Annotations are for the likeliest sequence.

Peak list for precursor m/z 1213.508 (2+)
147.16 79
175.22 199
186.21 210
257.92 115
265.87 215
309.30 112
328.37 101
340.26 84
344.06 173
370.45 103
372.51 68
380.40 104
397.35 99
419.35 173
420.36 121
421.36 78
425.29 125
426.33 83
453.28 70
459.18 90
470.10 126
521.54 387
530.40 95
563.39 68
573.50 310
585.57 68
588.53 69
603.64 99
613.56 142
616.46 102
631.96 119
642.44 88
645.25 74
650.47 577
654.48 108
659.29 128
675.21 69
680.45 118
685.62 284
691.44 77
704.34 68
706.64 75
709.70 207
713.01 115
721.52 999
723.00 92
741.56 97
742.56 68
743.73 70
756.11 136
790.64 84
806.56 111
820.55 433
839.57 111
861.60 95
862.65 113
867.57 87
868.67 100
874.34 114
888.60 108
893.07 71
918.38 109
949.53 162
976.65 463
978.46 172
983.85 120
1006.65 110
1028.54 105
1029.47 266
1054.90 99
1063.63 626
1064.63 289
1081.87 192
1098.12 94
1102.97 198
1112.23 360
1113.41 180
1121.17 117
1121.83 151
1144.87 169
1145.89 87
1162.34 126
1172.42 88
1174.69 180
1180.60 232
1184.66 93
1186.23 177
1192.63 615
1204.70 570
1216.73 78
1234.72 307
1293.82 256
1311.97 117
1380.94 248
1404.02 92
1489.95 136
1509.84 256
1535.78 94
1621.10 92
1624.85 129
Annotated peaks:
y_1 +R 175.22
y_4 +SGT 420.36
y_5 +T 521.54
y_6 +E 650.47
y_7 +A 721.52
y_8 +V 820.55
y_9 +E 949.53
y_10 +G 1006.65
y_11 +G 1063.63
y_12 +E 1192.63
y_13 +T 1293.82
y_15 +ES 1509.84
y_22++ 1121.17
b_2 +AN 186.21
b_6 530.40
b_7 +E 659.29
b_12 1234.72
y_7-NH3 704.34
y_12-H2O 1174.69
y_22-H2O++ 1112.23
b_5-H2O 425.29
b_7-NH3 642.44
b_10-H2O 1028.54
b_10-NH3 1029.47
b_12-H2O 1216.73
prec-H2O++ 1204.70
y_11 isotope 1064.63
Rank 1: ANGEASEEEESTEGGEVAETSGTR, confident
Modifications: none
Intensity explained: 46%
Bonds covered: 15 of 23
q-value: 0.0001
From protein: RNA polymerase sigma factor RpoD (rpoD, A0A2N9AYB8)
Species: Methylorubrum extorquens

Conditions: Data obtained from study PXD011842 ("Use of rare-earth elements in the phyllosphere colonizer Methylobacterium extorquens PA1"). The sample analysed here came from Methylorubrum extorquens PA1. Experimental condition: strain: PA1; material: bacterial cells. Cleavage enzyme: trypsin. How were the spectra acquired? On Orbitrap Fusion, using HCD. MS2 resolution: low (0.5 m/z tolerance).